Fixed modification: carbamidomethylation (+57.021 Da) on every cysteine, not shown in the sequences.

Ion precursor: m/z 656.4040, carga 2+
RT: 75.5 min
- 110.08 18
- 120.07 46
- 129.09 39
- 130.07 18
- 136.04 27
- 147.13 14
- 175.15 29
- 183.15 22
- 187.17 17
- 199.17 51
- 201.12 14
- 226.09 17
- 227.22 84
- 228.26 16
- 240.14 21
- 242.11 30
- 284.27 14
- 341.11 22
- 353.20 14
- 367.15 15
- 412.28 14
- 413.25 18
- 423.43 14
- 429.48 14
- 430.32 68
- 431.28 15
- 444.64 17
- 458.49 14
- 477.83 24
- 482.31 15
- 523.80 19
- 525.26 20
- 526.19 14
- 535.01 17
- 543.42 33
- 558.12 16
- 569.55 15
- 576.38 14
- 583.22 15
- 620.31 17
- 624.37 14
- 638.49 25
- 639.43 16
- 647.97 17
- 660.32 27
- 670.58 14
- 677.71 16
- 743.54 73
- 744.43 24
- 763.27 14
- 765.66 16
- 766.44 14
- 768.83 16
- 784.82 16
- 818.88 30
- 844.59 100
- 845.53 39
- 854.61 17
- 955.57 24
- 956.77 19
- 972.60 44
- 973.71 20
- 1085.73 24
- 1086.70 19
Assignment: LLLQTSLLPSAR
Certainty: 99%
PTMs: none; Chemical formula: C59H106N16O17; Monoisotopic mass: 1310.7922 Da; Precursor mass error: +1.0 ppm; Explained intensity: 47%; Bonds covered: 7 of 11; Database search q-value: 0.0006; Protein match: 4-hydroxy-3-methylbut-2-en-1-yl diphosphate synthase (TGME49_262430, S8GCU8); Organism: Toxoplasma gondii; Precursor neutral mass: 1310.793 Da; Order not shown by the fragments: S6-L7, P9-A11
Explained peaks:
* 175.15 = y1
* 199.17 = a2
* 227.22 = b2
* 412.28 = y4-H2O
* 413.25 = y4-NH3
* 430.32 = y4
* 431.28 = y4 13C
* 543.42 = y5
* 569.55 = b5
* 638.49 = b6-H2O or y6-H2O
* 743.54 = y7
* 744.43 = y7 13C
* 844.59 = y8
* 845.53 = y8 13C
* 854.61 = a8
* 955.57 = y9-NH3
* 972.60 = y9
* 973.71 = y9 13C
* 1085.73 = y10
* 1086.70 = y10 13C

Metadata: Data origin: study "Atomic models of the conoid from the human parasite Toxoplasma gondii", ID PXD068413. Biological source: Toxoplasma gondii. enzyme=trypsin. The mass spectrometer used for acquisition was Orbitrap Eclipse. Fragment tolerance: 0.5 m/z.